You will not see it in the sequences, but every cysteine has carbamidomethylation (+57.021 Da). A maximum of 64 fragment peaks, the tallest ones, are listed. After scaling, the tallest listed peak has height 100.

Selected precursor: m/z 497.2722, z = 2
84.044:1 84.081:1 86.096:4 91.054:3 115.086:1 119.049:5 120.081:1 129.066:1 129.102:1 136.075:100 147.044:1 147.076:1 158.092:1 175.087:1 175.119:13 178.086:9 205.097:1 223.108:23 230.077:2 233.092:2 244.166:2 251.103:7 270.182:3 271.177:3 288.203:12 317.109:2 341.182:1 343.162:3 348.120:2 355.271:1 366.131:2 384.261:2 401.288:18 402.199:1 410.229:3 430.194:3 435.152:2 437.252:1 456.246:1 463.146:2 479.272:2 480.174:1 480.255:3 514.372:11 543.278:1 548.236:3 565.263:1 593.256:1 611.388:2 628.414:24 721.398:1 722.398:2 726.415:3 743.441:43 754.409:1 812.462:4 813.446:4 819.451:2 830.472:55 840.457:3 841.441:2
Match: YSDNLILR
Certainty: 0.99
Next best: none
Mods: none
Formula: C44H72N12O14
Error: +0.8 ppm
Backbone bonds with an ion: 7 of 7
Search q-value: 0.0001
Protein: Large ribosomal subunit protein uL2c (rpl2, P31163)
Location: 262-269
Species: Pisum sativum
Precursor neutral mass: 992.530 Da
What each peak is:
- y1 +R, 175.12
- y2 +L, 288.20
- y3 +I, 401.29
- y4 +L, 514.37
- y5 +N, 628.41
- y6 +D, 743.44
- y7 +S, 830.47
- b2 +YS, 251.10
- b3 +D, 366.13
- b4 +N, 480.17
- b5 +L, 593.26
- y1-17, 158.09
- y2-17, 271.18
- y3-17, 384.26
- y5-17, 611.39
- y6-17, 726.42
- y7-18, 812.46
- y7-17, 813.45
- b2-18, 233.09
- b3-18, 348.12
- b4-17, 463.15
- a2, 223.11
- a5, 565.26
- DN internal, 230.08
- SDN internal, 317.11
- DNL internal, 343.16
- SDNL internal, 430.19
- DNLI internal, 456.25
- immonium L/I, 86.10
- immonium Y, 136.08

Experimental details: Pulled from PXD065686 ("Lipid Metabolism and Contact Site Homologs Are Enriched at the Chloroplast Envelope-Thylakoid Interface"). The sample derives from Lathyrus oleraceus. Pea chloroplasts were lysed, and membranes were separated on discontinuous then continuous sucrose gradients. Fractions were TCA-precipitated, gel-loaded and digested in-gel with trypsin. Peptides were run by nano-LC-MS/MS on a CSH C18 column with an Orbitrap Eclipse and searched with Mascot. Sample conditions: material: chloroplast membrane fraction; extract: sucrose gradient membrane fraction, in-gel tryptic digest. Enzyme: trypsin. MS/MS acquired on Orbitrap Eclipse.